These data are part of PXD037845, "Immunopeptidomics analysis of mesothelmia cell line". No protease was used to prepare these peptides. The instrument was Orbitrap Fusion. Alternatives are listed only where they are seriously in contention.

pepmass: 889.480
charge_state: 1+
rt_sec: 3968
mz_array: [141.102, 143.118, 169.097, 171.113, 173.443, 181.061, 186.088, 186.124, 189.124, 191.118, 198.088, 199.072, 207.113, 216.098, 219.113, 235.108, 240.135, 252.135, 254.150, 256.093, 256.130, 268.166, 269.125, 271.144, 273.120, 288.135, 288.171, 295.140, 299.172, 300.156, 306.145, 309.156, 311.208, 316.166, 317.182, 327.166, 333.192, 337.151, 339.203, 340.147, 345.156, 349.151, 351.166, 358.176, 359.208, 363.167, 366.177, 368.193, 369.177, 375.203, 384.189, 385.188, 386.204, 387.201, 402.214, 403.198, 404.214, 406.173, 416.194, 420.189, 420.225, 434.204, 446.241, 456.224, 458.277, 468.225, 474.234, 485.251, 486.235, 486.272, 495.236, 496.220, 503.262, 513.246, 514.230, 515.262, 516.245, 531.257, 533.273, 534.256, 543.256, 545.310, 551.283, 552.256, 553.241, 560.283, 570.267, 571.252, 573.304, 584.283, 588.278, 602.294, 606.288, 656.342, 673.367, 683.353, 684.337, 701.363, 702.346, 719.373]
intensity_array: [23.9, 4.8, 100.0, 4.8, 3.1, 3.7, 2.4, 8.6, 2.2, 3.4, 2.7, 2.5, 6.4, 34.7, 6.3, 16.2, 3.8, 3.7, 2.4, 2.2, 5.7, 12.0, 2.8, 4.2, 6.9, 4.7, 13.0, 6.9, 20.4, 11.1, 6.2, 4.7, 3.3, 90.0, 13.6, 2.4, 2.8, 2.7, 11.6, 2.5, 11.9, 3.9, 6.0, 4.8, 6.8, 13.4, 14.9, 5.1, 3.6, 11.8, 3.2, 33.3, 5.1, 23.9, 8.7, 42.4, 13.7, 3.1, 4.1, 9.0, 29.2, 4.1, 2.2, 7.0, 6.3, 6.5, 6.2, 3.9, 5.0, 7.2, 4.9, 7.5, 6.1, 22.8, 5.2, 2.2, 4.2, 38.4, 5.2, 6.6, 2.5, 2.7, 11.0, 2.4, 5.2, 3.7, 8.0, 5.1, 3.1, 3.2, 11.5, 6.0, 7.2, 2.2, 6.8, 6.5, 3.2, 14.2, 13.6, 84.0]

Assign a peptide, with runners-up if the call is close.
AVPAFSQGL (secure)

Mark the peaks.
143.118,a2
171.113,b2
189.124,y2
268.166,b3
273.120,internal SQG
288.135,internal AFS-H2O
299.172,y3-H2O
306.145,internal AFS
311.208,a4
316.166,internal PAF
317.182,y3
339.203,b4
345.156,internal FSQ-H2O
363.167,internal FSQ
386.204,y4-H2O
403.198,internal PAFS
404.214,y4
420.189,internal FSQG
434.204,internal AFSQ
458.277,a5
486.272,b5
531.257,internal PAFSQ
533.273,y5-H2O
534.256,y5-NH3
545.310,a6
551.283,y5
573.304,b6
588.278,internal PAFSQG
673.367,a7
683.353,b7-H2O
684.337,b7-NH3
701.363,b7
702.346,y7-NH3
719.373,y7

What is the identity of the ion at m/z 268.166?
m/z 268.166, ion b3, the first 3 residues (AVP), charge 1+.

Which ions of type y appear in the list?
y2, y3, y4, y5 and y7.